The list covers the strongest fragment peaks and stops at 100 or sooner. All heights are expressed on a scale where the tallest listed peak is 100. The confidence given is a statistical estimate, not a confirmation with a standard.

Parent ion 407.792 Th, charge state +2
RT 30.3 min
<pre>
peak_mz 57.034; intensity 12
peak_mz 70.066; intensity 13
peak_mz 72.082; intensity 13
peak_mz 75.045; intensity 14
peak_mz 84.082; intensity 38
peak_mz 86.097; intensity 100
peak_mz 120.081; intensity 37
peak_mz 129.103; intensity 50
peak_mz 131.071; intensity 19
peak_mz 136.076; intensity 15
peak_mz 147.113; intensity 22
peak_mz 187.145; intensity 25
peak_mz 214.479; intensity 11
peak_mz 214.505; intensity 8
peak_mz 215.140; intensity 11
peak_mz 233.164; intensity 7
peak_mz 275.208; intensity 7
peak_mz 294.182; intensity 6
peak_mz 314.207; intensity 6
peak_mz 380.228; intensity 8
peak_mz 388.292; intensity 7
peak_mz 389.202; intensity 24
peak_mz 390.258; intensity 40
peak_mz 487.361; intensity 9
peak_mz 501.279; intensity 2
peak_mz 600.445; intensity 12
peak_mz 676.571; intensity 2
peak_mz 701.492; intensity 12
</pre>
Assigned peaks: 147.113 is y1, 275.208 is y2, 388.292 is y3, 487.361 is y4, 600.445 is y5, 701.492 is y6, 215.140 is b2, 129.103 is y1-H2O, 187.145 is a2, 314.207 is TIV internal, 72.082 is immonium V, 84.082 is immonium K-NH3, 86.097 is immonium L/I
Top candidate: ITIVLKK
Match confidence: high, 99%
Alternatives: -
Mods: none
Chemical formula: C39H75N9O9
Calculated mass: 813.5688 Da
From protein: Endonuclease ALBA3 (ALBA3, Q8IJX8)
Precursor neutral mass: 813.569 Da
Order not fixed by the main ion series: none

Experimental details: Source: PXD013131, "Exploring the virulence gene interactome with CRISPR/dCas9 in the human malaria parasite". Organism of origin: Plasmodium falciparum 3D7. Recorded for this sample: strain: 3D7. Digestion was done with trypsin. Recorded with HCD fragmentation (instrument: Q Exactive HF-X).